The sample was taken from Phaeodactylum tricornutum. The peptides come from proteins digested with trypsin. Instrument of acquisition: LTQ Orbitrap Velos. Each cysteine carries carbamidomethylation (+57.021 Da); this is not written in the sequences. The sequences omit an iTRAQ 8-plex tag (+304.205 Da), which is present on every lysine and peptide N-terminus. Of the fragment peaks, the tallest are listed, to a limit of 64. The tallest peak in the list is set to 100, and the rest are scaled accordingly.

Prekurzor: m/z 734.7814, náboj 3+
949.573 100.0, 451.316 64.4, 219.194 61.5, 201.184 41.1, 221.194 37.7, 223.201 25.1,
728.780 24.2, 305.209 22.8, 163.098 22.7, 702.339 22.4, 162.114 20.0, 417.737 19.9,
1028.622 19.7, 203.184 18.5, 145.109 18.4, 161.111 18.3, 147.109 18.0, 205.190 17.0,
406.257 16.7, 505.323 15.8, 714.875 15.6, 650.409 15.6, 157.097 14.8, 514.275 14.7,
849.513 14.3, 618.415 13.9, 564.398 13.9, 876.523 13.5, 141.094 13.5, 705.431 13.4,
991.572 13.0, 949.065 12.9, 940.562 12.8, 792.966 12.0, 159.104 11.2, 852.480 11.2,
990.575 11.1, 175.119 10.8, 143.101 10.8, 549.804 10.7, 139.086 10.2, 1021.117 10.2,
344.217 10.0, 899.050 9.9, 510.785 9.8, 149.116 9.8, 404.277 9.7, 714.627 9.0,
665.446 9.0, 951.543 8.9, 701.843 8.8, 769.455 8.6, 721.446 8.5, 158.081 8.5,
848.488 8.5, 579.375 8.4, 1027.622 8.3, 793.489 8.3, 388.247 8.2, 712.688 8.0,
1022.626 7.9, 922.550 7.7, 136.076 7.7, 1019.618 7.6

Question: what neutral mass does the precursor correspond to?
It is 2201.322 Da, since (m/z − 1.00728) × 3 gives that value.

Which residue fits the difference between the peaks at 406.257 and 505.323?
The observed gap, 99.066, agrees with the residue mass of valine (V), 99.068.

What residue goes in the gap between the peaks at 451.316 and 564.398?
The residue mass of leucine or isoleucine (L/I) is 113.084, which matches the gap of 113.082.

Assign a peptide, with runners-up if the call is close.
TVITEKEQTIK
Probability: 0.99
Alternatives: none

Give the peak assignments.
305.209 -> tag ion, 388.247 -> y4-H2O(2+), 406.257 -> b1, 451.316 -> y1, 505.323 -> b2, 564.398 -> y2, 618.415 -> b3, 665.446 -> y3, 705.431 -> b7(2+), 728.780 -> p-H2O(3+), 769.455 -> b8(2+), 792.966 -> y8(2+), 848.488 -> b5, 849.513 -> y9(2+), 876.523 -> b10(2+), 899.050 -> y10(2+), 922.550 -> y5

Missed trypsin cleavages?
Missed cleavage count: 1; located after K6.